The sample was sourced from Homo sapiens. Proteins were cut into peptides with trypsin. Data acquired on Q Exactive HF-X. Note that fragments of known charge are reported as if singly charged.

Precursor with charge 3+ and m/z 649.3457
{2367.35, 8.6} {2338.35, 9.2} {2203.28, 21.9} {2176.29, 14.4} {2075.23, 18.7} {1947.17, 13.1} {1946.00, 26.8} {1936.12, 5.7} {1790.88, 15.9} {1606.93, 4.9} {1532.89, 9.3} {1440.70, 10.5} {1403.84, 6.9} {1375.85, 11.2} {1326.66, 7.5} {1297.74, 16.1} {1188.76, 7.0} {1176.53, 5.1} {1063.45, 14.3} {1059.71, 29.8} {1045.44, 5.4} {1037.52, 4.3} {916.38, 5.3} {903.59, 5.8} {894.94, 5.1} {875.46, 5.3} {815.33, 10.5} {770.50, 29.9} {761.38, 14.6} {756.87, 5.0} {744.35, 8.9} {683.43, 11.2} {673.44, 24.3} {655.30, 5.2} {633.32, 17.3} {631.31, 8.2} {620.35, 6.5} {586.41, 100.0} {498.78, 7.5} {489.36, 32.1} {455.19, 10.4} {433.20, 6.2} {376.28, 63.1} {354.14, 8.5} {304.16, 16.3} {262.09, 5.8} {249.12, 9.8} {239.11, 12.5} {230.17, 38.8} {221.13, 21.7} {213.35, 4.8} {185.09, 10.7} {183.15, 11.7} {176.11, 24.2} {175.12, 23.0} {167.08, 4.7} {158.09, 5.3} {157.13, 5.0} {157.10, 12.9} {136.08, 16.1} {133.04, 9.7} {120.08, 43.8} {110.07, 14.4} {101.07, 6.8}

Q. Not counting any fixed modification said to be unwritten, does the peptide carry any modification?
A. Yes; carbamidomethylation on C3 and a TMT 6/10/11-plex tag on K15.

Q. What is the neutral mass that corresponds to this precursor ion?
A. Neutral mass: 1945.015 Da; formula: (m/z − 1.00728) × 3.

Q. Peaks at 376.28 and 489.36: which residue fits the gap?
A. The interval measures 113.08 and matches leucine or isoleucine (L/I), residue mass 113.08.

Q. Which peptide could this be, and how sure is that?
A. FTC[Carbamidomethyl]TVTHTDLPSPLK[TMT6plex]
Certainty: firm

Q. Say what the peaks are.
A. H immonium at 110.07 | F immonium at 120.08 | C(cam) immonium at 133.04 | a2 at 221.13 | cleaved tag at 230.17 | b2 at 249.12 | int. HTD at 354.14 | y1 at 376.28 | int. THTD at 455.19 | y2 at 489.36 | y3 at 586.41 | y4 at 673.44 | y5 at 770.50 | b9-H2O at 1045.44 | b9 at 1063.45 | b10 at 1176.53

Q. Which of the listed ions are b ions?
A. b2, b9 and b10.

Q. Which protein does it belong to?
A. Immunoglobulin heavy constant mu (IGHM, P01871), residues 301 to 315 (not unique: other genes encoding it, 1).

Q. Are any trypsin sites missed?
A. Missed sites: 0.